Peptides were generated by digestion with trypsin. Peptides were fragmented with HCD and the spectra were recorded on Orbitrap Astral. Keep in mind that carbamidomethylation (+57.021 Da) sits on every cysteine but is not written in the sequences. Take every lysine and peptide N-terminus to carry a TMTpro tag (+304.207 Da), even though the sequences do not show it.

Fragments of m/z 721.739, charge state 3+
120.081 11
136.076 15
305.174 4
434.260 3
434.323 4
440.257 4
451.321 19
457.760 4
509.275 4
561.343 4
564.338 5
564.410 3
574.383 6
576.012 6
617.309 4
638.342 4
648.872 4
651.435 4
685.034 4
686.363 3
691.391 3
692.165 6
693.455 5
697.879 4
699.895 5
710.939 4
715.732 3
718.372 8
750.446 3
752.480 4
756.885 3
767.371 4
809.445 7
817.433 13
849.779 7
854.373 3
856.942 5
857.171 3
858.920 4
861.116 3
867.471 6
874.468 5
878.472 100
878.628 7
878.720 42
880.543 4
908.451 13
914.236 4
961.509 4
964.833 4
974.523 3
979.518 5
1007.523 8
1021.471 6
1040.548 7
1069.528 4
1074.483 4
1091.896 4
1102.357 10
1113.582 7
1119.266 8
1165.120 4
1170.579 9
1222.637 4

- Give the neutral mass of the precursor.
  The value is 2162.195 Da, the product of (m/z − 1.00728) and 3.

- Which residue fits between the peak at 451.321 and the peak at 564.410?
  The gap is 113.089, which matches leucine or isoleucine (L/I), residue mass 113.084.

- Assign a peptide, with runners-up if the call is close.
  VTGEGCVYLQTSLK
Estimated confidence: 99%
Close rivals: nothing close

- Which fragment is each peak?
  451.321 [y1 +K] | 564.410 [y2 +L] | 651.435 [y3 +S] | 752.480 [y4 +T] | 880.543 [y5 +Q] | 691.391 [b4] | 908.451 [b6 +GC] | 1007.523 [b7 +V] | 1170.579 [b8 +Y] | 699.895 [y9-NH3^2] | 979.518 [a7] | 715.732 [p-H2O^3] | 136.076 [immonium Y]

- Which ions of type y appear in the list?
  y1, y2, y3, y4 and y5.

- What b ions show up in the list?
  b4, b6, b7 and b8.

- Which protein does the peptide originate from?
  Alpha-2-macroglobulin (A2M, P01023), residues 1316 to 1329; number of other genes with the same peptide: 1.

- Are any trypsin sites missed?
  Missed cleavages: none.